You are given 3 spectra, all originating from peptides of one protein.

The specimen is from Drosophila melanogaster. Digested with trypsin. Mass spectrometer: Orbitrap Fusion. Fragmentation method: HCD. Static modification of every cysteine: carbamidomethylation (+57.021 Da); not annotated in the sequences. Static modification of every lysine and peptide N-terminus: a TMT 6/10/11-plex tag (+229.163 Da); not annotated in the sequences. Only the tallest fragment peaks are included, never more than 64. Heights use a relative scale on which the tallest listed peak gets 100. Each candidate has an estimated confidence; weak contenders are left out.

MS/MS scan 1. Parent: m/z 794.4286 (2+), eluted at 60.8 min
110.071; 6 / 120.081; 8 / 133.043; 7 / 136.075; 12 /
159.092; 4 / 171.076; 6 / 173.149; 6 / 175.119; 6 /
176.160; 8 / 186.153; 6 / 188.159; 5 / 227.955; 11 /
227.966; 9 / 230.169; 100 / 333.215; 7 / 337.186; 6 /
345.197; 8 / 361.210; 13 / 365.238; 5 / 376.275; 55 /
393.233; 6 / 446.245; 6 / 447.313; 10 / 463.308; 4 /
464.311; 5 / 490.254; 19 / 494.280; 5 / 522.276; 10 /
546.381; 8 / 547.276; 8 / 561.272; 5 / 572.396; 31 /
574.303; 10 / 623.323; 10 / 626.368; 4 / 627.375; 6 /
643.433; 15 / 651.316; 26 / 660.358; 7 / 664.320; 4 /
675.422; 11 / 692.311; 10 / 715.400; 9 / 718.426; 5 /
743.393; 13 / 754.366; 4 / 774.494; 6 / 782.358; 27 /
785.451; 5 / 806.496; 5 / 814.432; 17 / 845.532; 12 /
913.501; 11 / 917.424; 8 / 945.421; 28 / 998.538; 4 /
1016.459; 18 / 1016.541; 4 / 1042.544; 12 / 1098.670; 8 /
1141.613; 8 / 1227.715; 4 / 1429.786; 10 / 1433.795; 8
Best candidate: YEEMYAPVK, high, 99%
Interpreted peaks:
| m/z | ion |
|---|---|
| 136.075 | Y immonium |
| 230.169 | intact tag |
| 365.238 | a1 |
| 376.275 | y1 |
| 393.233 | b1 |
| 494.280 | a2 |
| 522.276 | b2 |
| 572.396 | y3 |
| 623.323 | a3 |
| 643.433 | y4 |
| 651.316 | b3 |
| 754.366 | a4 |
| 782.358 | b4 |
| 806.496 | y5 |
| 917.424 | a5 |
| 945.421 | b5 |
| 1016.459 | b6 |

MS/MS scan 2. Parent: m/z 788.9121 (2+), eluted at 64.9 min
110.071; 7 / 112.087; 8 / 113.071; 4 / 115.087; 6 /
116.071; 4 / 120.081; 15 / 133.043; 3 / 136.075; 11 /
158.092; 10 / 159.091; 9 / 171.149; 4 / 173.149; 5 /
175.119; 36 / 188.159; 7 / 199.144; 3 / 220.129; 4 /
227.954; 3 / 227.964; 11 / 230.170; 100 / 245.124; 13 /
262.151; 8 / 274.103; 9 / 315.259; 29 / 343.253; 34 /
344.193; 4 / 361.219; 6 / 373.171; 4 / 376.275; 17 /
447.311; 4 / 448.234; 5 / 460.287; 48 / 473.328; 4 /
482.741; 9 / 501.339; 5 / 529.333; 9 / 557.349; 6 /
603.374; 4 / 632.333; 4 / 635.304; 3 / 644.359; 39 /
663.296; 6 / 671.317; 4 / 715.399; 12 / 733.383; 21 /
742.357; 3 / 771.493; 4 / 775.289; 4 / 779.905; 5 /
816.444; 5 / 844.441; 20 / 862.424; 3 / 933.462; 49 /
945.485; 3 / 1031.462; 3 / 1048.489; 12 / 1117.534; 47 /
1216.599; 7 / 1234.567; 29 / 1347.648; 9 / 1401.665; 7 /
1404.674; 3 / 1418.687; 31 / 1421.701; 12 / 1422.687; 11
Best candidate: LWDAETGDVVSR, high, 99%
Interpreted peaks:
| m/z | ion |
|---|---|
| 112.087 | R-NH3 immonium |
| 158.092 | y1-NH3 |
| 159.091 | W immonium |
| 171.149 | internal VV-CO |
| 175.119 | y1 |
| 199.144 | internal VV |
| 230.170 | intact tag |
| 245.124 | y2-NH3 |
| 262.151 | y2 |
| 274.103 | internal TGD |
| 315.259 | a1 |
| 343.253 | b1 |
| 344.193 | y3-NH3 |
| 361.219 | y3 |
| 373.171 | internal TGDV |
| 460.287 | y4 |
| 501.339 | a2 |
| 529.333 | b2 |
| 632.333 | y6 |
| 644.359 | b3 |
| 715.399 | b4 |
| 733.383 | y7 |
| 779.905 | precursor-H2O^2 |
| 816.444 | a5 |
| 844.441 | b5 |
| 862.424 | y8 |
| 933.462 | y9 |
| 945.485 | b6 |
| 1031.462 | y10-NH3 |
| 1048.489 | y10 |
| 1117.534 | b8 |
| 1216.599 | b9 |
| 1234.567 | y11 |

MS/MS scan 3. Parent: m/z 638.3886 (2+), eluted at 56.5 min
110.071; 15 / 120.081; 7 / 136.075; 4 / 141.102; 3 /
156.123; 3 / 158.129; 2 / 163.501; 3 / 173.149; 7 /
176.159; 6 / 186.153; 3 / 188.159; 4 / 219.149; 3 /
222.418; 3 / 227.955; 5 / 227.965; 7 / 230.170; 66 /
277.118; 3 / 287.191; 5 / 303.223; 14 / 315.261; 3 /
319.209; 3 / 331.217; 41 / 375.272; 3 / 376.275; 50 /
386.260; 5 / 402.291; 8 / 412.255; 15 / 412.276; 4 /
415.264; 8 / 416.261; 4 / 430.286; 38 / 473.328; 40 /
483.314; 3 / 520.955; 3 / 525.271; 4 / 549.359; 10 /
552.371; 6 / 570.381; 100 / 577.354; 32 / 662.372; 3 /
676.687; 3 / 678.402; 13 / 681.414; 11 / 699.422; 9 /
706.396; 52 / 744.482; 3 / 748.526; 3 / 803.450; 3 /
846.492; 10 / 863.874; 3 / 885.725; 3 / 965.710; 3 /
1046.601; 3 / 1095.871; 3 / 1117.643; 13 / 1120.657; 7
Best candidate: TVFEPPK, high, 99%
Interpreted peaks:
| m/z | ion |
|---|---|
| 120.081 | F immonium |
| 230.170 | intact tag |
| 277.118 | internal FE |
| 303.223 | a1 |
| 331.217 | b1 |
| 376.275 | y1 |
| 402.291 | a2 |
| 412.276 | b2-H2O |
| 430.286 | b2 |
| 473.328 | y2 |
| 549.359 | a3 |
| 552.371 | y3-H2O |
| 570.381 | y3 |
| 577.354 | b3 |
| 678.402 | a4 |
| 681.414 | y4-H2O |
| 699.422 | y4 |
| 706.396 | b4 |
| 803.450 | b5 |
| 846.492 | y5 |

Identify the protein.
Pre-mRNA-processing factor 17 (CDC40, Q9VD52).

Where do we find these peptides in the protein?
YEEMYAPVK (83-91), TVFEPPK (164-170), LWDAETGDVVSR (355-366).

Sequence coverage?
5% (28 of 576 residues).